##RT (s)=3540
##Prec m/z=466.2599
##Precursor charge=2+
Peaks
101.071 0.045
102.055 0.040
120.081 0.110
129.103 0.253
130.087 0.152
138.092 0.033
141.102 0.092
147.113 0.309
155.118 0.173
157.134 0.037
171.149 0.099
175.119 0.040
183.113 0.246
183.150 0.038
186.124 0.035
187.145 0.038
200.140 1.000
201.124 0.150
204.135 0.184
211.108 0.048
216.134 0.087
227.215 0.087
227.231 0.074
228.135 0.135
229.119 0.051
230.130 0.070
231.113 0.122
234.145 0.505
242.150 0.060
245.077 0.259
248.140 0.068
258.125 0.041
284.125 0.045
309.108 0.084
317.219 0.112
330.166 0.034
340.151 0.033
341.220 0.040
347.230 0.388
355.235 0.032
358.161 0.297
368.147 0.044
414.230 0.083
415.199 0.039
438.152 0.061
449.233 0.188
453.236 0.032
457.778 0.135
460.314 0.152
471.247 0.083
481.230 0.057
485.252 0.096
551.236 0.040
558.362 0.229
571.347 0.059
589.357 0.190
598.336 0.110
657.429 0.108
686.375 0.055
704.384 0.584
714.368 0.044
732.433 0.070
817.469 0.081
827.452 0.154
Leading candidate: NLDEILSK (firm)
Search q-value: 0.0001
Organism: Danio rerio
Measured neutral mass: 930.505 Da
Order taken from the database: none
Labelled peaks: a2 = 200.140 | y6 = 704.384 | y2 = 234.145 | y3 = 347.230 | y1 = 147.113 | int(LDE) = 358.161 | int(DE) = 245.077 | y1-18 = 129.103 | int(LS-18) = 183.113 | y5 = 589.357 | y4 = 460.314 | y1-17 = 130.087 | int(LS) = 201.124 | b2 = 228.135 | y2-18 = 216.134 | int(LDEI) = 471.247 | y7 = 817.469 | y5-18 = 571.347 | y6-18 = 686.375 | int(LD) = 229.119 | b2-17 = 211.108 | imm(E) = 102.055 | int(LDE-18) = 340.151

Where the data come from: Sample from Danio rerio. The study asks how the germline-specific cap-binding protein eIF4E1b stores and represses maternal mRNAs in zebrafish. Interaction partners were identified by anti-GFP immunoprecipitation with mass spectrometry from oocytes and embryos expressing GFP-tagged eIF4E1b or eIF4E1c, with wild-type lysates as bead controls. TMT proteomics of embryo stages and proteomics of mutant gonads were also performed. The digest was prepared with trypsin. Fragmentation method: HCD.